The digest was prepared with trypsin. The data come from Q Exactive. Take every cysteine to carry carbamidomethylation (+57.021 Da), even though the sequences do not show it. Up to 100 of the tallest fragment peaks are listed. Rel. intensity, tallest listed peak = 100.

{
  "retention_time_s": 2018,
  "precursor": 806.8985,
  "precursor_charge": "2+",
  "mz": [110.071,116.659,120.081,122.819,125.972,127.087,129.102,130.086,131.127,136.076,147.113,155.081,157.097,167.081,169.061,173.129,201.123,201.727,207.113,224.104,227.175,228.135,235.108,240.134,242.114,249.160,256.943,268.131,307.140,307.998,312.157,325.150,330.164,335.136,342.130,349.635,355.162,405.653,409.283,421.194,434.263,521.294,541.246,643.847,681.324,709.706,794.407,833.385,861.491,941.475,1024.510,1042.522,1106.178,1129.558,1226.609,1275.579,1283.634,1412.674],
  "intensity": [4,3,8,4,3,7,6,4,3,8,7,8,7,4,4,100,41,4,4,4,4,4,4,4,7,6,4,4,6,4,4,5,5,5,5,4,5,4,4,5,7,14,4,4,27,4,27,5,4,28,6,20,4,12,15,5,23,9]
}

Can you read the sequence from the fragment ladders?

The neutral mass of the precursor (m/z 806.8985, 2+) is 1611.782 Da.

y ions, from the C-terminus, starting at water plus a proton (19.018):
y1 147.113: +128.095 = K
y ion 434.263: +287.150 = tentatively M + R, order unknown
y ion 521.294: +87.031 = S
y ion 681.324: +160.030 = C(+57.02)
y ion 794.407: +113.083 = L/I
y ion 941.475: +147.068 = F
y ion 1042.522: +101.047 = T
y ion 1129.558: +87.036 = S
y ion 1226.609: +97.051 = P
y ion 1283.634: +57.025 = G
y ion 1412.674: +129.040 = E
Delta (MH+ - last y): 200.12 = tentatively L/I + S, or T + V, order unknown

b-ion ladder, read starting at the N-terminus, from a single proton (1.007):
b2 201.123: +200.116 = tentatively L/I + S, or T + V, order unknown
b3 330.164: +129.041 = E

Partial sequence: [200.116]EGPSTFLCS[287.150]K. Each L may be isoleucine.

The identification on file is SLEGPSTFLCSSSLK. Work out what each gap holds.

- SL: calculated 200.116, observed 200.116
- SSL: calculated 287.148, observed 287.150
The whole peptide comes to 1611.781 Da, against 1611.782 measured.

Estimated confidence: high, 99%
Assignments:
120.081	F immonium
127.087	int. GP-CO
129.102	y1-H2O
130.086	y1-NH3
147.113	y1
155.081	int. GP
173.129	a2
201.123	b2
224.104	int. GPS-H2O
242.114	int. GPS
312.157	b3-H2O
330.164	b3
421.194	int. FLC
434.263	y4
521.294	y5
681.324	y6
794.407	y7
941.475	y8
1024.510	y9-H2O
1042.522	y9
1129.558	y10
1226.609	y11
1283.634	y12
1412.674	y13